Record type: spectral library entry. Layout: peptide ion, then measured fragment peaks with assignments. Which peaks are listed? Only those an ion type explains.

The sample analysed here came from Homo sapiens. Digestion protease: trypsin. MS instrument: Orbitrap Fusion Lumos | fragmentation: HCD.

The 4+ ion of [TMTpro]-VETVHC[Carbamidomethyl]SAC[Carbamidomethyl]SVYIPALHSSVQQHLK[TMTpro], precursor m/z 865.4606
110.0713 294 imm H
435.7541 278 b5++
451.3204 375 y1
515.7696 240 b6++
559.2858 259 b7++
564.4049 270 y2
585.7990 260 b8-H2O++
594.8043 235 b8++
634.3740 172 b3
674.8198 302 b9++
684.3900 189 y9++
701.4639 324 y3
709.3306 413 b10-H2O++
718.3361 270 b10++
733.4425 501 b4
758.8649 572 b11-H2O++
767.8699 274 b11++
824.9772 999 y12++
849.4019 466 b12++
870.5012 172 b5
881.5191 161 y13++
905.9442 197 b13++
957.5810 140 y5
963.0515 194 y14++
1230.7146 196 y8
1648.9464 172 y12
Probability correct: 99%

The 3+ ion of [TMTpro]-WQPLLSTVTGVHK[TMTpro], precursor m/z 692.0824
110.0713 185 imm H
294.6931 436 y2++
305.2144 137 cleaved tag
372.7382 94 y4++
423.2621 146 y5++
451.3206 678 y1
463.2996 57 a1
491.2943 243 b1
588.3794 637 y2
619.3530 999 b2
686.4122 65 parent-NH3+++
687.4479 68 y3
744.4698 228 y4
801.4943 65 a4
829.4901 304 b4
845.5175 339 y5
942.5747 156 b5
1029.6080 60 b6
1045.6334 72 y7
1112.6431 90 b7-H2O
1132.6655 117 y8
1455.8884 69 y11
Probability correct: 99%

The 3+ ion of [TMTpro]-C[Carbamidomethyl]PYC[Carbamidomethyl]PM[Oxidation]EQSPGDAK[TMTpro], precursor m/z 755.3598
245.0956 299 int(PM[Oxidation])
270.1085 104 int(PGD)
305.2146 59 cleaved tag
374.1382 252 int(PM[Oxidation]E)
396.2332 364 y5++
421.1541 57 int(PYC[Carbamidomethyl])
437.2506 71 a1
439.7495 61 y6++
451.3205 272 y1
465.2456 638 b1
502.1968 147 int(PM[Oxidation]EQ)
522.3578 406 y2
589.2287 77 int(PM[Oxidation]EQS)
637.3846 163 y3
694.4059 311 y4
697.3666 130 a3
725.3616 425 b3
791.4587 957 y5
857.3973 349 a4
878.4907 295 y6
885.3922 999 b4
989.5223 56 y7-NH3
1065.4819 42 b6-CH4SO
1129.4789 47 b6
1258.5229 57 b7
Probability correct: 99%